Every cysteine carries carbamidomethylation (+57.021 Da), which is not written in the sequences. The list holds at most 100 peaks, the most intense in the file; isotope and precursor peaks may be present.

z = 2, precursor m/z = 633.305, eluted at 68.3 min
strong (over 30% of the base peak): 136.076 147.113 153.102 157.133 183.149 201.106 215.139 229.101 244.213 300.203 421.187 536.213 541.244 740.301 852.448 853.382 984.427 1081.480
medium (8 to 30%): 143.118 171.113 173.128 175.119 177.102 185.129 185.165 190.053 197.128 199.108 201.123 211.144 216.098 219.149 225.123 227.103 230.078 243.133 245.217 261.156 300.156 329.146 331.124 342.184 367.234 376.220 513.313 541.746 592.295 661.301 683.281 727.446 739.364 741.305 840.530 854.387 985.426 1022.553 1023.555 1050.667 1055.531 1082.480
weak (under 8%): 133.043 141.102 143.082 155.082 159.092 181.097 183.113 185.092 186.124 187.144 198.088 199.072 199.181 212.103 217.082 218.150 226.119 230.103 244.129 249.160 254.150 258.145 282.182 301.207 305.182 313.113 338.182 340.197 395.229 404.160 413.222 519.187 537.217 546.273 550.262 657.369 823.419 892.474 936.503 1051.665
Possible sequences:
1) ALPMLGFN[Deamidated]CNK, probability 0.99
Formula: C55H88N14O16S2
Backbone bonds with an ion: 9 of 10
Precursor neutral mass: 1264.595 Da
Stretches of unproven order: A1-L2
Explained peaks: 133.043 imm(C(cam)); 147.113 y1+; 157.133 a2+; 185.129 b2+; 244.129 y2-NH3+; 261.156 y2+; 282.182 b3+; 342.184 internal LPM; 404.160 y3-NH3+; 413.222 b4+; 421.187 y3+; 519.187 y4-NH3+; 536.213 y4+; 537.217 y4+ iso1; 541.244 y9++; 541.746 y9++ iso1; 546.273 internal PMLGF; 661.301 internal PMLGFN[Deamidated]; 683.281 y5+; 740.301 y6+; 741.305 y6+ iso1; 853.382 y7+; 854.387 y7+ iso1; 984.427 y8+; 985.426 y8+ iso1; 1081.480 y9+; 1082.480 y9+ iso1

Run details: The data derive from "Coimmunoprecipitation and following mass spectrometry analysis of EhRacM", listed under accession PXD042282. The specimen is from Entamoeba histolytica HM-1:IMSS. Experimental condition: strain: HM-1:IMSS; material: trophozoites; genotype: empty vector (pEhEx-HA mock); treatment: DSP crosslinking; medium: BIS medium; extract: anti-HA co-immunoprecipitation eluate. The digestion used trypsin. Spectra were acquired on Orbitrap Fusion Lumos.